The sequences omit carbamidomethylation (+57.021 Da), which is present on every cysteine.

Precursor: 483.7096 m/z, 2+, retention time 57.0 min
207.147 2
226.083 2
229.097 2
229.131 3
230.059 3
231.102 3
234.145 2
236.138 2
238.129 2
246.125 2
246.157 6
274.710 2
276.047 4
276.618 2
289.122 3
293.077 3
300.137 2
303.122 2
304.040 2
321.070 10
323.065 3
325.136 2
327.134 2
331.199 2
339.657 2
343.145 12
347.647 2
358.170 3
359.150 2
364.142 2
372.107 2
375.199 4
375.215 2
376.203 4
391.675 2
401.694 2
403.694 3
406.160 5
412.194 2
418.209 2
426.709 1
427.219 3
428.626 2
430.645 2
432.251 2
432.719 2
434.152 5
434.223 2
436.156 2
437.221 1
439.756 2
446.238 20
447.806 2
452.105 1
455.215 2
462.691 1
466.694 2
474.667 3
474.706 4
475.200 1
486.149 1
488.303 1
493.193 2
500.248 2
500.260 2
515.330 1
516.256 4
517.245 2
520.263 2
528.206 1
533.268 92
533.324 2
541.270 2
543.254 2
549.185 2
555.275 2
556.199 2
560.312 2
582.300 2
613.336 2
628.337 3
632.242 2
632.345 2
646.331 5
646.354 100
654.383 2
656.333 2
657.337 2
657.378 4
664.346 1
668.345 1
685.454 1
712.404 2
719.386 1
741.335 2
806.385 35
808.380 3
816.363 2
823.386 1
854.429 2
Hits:
* CCLSAEAR (99%)
Mods: only the fixed ones | Chemical formula: C36H63N13O14S2 | Theoretical neutral mass: 965.4059 Da | Precursor error: -1.3 ppm | Bonds covered: 6 of 7 | Measured neutral mass: 965.405 Da
Peak annotations: y6 (646.354), y5 (533.268), y7 (806.385), y4 (446.238), b2 (321.070), y2 (246.157), b3 (434.152), a3 (406.160), precursor-18^2+ (474.706), y3 (375.199), y6-18 (628.337), a2 (293.077), y3-17 (358.170), y2-17 (229.131), y7^2+ (403.694), precursor-17^2+ (475.200)

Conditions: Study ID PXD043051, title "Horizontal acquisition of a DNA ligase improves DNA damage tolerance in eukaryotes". Organism: Adineta vaga. Recorded for this sample: material: whole animal soluble protein extract. The proteins underwent trypsin digestion. Data were collected on timsTOF Pro.